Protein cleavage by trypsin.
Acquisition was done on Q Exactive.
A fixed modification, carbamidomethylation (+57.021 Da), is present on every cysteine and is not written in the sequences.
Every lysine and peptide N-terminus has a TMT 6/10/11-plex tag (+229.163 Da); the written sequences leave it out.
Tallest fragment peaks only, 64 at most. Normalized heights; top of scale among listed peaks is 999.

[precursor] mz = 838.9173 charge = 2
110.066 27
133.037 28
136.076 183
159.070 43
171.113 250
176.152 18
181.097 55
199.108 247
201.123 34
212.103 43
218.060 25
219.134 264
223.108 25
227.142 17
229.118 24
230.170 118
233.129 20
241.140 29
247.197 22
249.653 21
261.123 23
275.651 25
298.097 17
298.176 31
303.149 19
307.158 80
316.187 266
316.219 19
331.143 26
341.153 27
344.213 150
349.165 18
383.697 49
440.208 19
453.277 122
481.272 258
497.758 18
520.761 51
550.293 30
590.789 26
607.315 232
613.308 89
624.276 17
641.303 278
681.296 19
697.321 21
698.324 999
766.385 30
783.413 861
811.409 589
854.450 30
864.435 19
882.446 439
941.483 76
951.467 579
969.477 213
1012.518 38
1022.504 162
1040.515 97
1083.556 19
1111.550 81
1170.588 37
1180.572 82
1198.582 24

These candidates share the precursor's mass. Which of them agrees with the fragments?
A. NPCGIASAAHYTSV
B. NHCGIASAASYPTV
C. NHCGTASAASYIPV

NHCGIASAASYPTV, candidate B. Count the b and y ions that match: 1 for A, 13 for B and 4 for C.

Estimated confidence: 99%
Identified fragments: b4 = 698.324, a5 = 783.413, b5 = 811.409, b7-H2O = 951.467, b6 = 882.446, b3 = 641.303, y3 = 316.187, y2 = 219.134, b2 = 481.272, internal GI = 171.113, internal PT = 199.108, b7 = 969.477, imm(Y) = 136.076, b8-H2O = 1022.504, b1 = 344.213, a2 = 453.277, cleaved tag = 230.170, b8 = 1040.515, a3 = 613.308, b10-H2O = 1180.572, b9 = 1111.550, a7 = 941.483, internal PT-H2O = 181.097, b8^2 = 520.761, a8 = 1012.518, a10 = 1170.588, y2-H2O = 201.123, y3-H2O = 298.176, a6 = 854.450, internal CGI = 331.143, b10-H2O^2 = 590.789, internal CG = 218.060, b10 = 1198.582, internal YP = 261.123, internal YP-CO = 233.129, a1 = 316.219, b6-H2O = 864.435, a9 = 1083.556, b4-NH3 = 681.296, internal HC = 298.097, b3-NH3 = 624.276